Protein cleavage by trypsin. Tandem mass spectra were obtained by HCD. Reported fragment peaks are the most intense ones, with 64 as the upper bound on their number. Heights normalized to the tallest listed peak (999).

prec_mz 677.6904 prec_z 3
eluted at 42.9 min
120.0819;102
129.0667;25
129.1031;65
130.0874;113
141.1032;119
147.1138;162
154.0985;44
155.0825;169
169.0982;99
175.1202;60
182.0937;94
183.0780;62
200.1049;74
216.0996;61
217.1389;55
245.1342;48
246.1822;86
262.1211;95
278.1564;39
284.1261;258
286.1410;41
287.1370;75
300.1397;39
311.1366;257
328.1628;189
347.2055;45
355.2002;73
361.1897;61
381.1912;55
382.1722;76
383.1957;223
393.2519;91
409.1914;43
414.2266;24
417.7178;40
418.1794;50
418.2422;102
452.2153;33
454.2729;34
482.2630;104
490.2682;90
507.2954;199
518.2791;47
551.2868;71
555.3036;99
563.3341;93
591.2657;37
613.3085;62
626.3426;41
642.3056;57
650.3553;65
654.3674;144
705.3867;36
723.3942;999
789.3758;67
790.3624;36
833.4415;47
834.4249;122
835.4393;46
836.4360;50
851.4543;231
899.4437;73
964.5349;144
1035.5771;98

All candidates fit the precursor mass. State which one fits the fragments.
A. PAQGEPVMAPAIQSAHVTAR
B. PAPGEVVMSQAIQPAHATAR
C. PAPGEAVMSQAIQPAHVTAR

B: PAPGEVVMSQAIQPAHATAR. Matched fragment ions of the b and y series: 4 for A, 14 for B and 5 for C.

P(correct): 99%
Peak assignments: 175.1202 y1, 347.2055 y3, 418.2422 y4, 555.3036 y5, 278.1564 y5 2+, 626.3426 y6, 723.3942 y7, 851.4543 y8, 964.5349 y9, 1035.5771 y10, 169.0982 b2, 452.2153 b5, 551.2868 b6, 650.3553 b7, 705.3867 y7-H2O, 833.4415 y8-H2O, 834.4249 y8-NH3, 417.7178 y8-NH3 2+, 141.1032 a2, 284.1261 internal PGE, 286.1410 internal GEV, 287.1370 internal SQA, 381.1912 internal AHAT, 383.1957 internal PGEV, 418.1794 internal MSQA, 482.2630 internal PGEVV, 613.3085 internal PGEVVM